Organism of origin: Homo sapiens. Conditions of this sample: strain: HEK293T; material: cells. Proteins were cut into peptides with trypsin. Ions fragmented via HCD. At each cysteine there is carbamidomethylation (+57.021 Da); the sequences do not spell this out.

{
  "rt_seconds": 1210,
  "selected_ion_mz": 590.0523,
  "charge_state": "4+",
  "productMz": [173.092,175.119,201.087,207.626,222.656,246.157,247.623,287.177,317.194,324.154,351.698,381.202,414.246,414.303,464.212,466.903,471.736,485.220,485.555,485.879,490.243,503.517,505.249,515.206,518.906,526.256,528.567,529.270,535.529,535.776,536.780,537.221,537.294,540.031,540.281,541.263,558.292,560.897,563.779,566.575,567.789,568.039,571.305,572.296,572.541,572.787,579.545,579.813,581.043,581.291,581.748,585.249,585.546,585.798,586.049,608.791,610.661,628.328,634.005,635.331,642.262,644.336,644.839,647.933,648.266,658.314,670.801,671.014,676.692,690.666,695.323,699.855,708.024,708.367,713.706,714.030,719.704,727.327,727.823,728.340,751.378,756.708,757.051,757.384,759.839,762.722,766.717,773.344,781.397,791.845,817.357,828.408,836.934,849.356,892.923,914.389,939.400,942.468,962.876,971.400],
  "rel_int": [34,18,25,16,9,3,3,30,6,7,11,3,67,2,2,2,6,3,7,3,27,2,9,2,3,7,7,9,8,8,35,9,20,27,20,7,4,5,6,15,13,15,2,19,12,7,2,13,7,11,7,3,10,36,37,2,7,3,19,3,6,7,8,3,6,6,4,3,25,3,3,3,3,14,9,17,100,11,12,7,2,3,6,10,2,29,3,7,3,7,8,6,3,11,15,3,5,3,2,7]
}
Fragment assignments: 175.119 (y1); 222.656 (y3++); 287.177 (y4++); 351.698 (y5++); 579.813 (y9++); 644.336 (y10++); 708.367 (y11++); 836.934 (y13++); 558.292 (y13+++); 634.005 (y15+++); 676.692 (y16+++); 719.704 (y17+++); 540.031 (y17++++); 762.722 (y18+++); 201.087 (b2); 942.468 (b8); 471.736 (b8++); 828.408 (b14++); 892.923 (b15++); 690.666 (b17+++); 571.305 (y9-NH3++); 635.331 (y10-H2O++); 699.855 (y11-NH3++); 173.092 (a2); 585.546 (prec-H2O++++); 585.798 (prec-NH3++++); 414.246 (RKE internal); 515.206 (EQEQ internal); 540.281 (y17++++ 13C); 586.049 (prec-NH3++++ 13C); 644.839 (y10++ 13C)
Proposed sequence: AEEQARKEQEQKAEEERIR
Assignment confidence: very strong, 99%
Modified residues: none
Elemental formula: C95H161N33O37
Calculated mass: 2356.1731 Da
Precursor mass error: +3.0 ppm
Matched intensity: 53%
Bond coverage: 13 of 18
Protein match: Spliceosome-associated protein CWC15 homolog (CWC15, Q9P013)
Protein's organism: Homo sapiens
Residues whose order the peaks leave open: A5-R6, K7-E8, Q11-E14